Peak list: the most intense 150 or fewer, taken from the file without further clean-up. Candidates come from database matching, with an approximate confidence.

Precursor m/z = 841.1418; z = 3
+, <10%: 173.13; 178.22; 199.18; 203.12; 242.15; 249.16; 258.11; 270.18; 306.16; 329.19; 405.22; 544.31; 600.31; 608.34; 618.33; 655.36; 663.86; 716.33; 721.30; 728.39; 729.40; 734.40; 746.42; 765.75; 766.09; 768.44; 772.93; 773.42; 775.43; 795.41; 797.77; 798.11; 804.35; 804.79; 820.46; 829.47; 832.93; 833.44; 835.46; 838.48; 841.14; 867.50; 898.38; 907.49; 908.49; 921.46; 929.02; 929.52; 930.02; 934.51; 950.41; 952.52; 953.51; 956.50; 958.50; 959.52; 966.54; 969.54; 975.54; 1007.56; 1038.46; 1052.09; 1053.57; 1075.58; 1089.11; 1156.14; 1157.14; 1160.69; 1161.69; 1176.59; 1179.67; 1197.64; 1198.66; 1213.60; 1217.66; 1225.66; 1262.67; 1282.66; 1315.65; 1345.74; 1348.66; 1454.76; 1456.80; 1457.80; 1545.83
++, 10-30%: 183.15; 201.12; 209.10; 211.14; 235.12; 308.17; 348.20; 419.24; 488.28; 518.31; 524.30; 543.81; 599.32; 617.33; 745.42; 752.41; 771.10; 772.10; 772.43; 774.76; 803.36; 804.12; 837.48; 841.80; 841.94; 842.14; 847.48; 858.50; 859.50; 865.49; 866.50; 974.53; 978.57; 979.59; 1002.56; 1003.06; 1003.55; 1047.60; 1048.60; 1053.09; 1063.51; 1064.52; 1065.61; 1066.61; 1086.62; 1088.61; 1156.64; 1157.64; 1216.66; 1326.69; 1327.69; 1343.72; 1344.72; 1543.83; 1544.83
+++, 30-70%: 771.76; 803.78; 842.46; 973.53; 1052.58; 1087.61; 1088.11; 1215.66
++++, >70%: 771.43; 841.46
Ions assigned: 488.28: y4 | 617.33: y5 +E | 745.42: y6 +K | 858.50: y7 +L | 973.53: y8 +D | 1086.62: y9 +L | 543.81: y9++ | 1215.66: y10 +E | 608.34: y10++ | 1343.72: y11 +Q | 1456.80: y12 +L | 1543.83: y13 +S | 929.02: y16++ +SLL | 1002.56: y17++ +F | 1052.09: y18++ +V | 1087.61: y19++ +A | 1156.14: y20++ +H | 771.10: y20+++ | 211.14: b2 +IP | 348.20: b3 +H | 419.24: b4 +A | 518.31: b5 +V | 752.41: b7 +FS | 865.49: b8 +L | 978.57: b9 +L | 1065.61: b10 +S | 599.32: y5-H2O | 728.39: y6-NH3 | 956.50: y8-NH3 | 1197.64: y10-H2O | 1326.69: y11-NH3 | 663.86: y11-NH3++ | 820.46: y14-NH3++ | 734.40: b7-H2O | 847.48: b8-H2O | 1047.60: b10-H2O | 524.30: b10-H2O++ | 1160.69: b11-H2O | 183.15: a2 | 835.46: prec-NH3+++ | 841.14: prec+++ | 173.13: internal SL-CO | 201.12: internal SL | 209.10: internal HA | 235.12: internal PH | 242.15: internal LQ | 258.11: internal QE | 306.16: internal PHA | 308.17: internal HAV | 405.22: internal PHAV | 544.31: y9++ iso1 | 618.33: y5 iso1 | 859.50: y7 iso1 | 866.50: b8 iso1 | 867.50: b8 iso2 | 929.52: y16++ iso1 | 930.02: y16++ iso2 | 974.53: y8 iso1 | 975.54: y8 iso2 | 1003.06: y17++ iso1 | 1048.60: b10-H2O iso1 | 1066.61: b10 iso1 | 1088.11: y19++ iso1 | 1088.61: y19++ iso2 | 1089.11: y19++ iso3 | 1156.64: y20++ iso1 | 1157.14: y20++ iso2 | 1157.64: y20++ iso3 | 1161.69: b11-H2O iso1 | 1216.66: y10 iso1 | 1217.66: y10 iso2 | 1327.69: y11-NH3 iso1 | 1344.72: y11 iso1 | 1345.74: y11 iso2 | 1457.80: y12 iso1 | 1544.83: y13 iso1 | 1545.83: y13 iso2
Likeliest peptide: IPHAVFSLLSLQELDLKENNLK
Estimated probability: 0.99
Modified residues: none | Molecular formula: C115H189N29O34 | Calculated monoisotopic mass: 2520.3952 Da | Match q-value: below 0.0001 | Taxon: Homo sapiens | Observed mass: 2520.404 Da

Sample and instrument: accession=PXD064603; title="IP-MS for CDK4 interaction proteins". The sample originates from Homo sapiens. Sample details: strain: HEK-293T; material: cells; genotype: Flag empty vector; treatment: anti-Flag immunoprecipitation; time: 48 h after transfection; extract: Flag M2-agarose pull-down, SDS-PAGE. The sample was digested using trypsin. Fragmentation was carried out by HCD, with Orbitrap Fusion Lumos as the instrument.